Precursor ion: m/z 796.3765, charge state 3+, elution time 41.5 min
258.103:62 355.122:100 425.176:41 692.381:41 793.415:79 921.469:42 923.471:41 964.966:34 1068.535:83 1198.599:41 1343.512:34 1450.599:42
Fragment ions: b2 (258.103) | b3-NH3 (355.122) | b4-H2O (425.176) | y6 (692.381) | y7 (793.415) | y8 (921.469) | y9 (1068.535)
Plausible peptides: {"QENAVSHHTWEFQTSSPVFR": "very likely"}
Error: -0.6 ppm; Share of listed intensity explained: 70%; Bond coverage: 5 of 19; Species: Pongo pygmaeus; Order not shown by the fragments: Q1-E2, N3-E11, S15-R20

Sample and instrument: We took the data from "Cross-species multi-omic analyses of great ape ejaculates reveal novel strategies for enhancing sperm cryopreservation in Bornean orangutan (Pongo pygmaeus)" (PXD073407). The study covers Pan troglodytes and Pongo pygmaeus. Proteolytic enzyme: trypsin. Spectrometer: Orbitrap Fusion.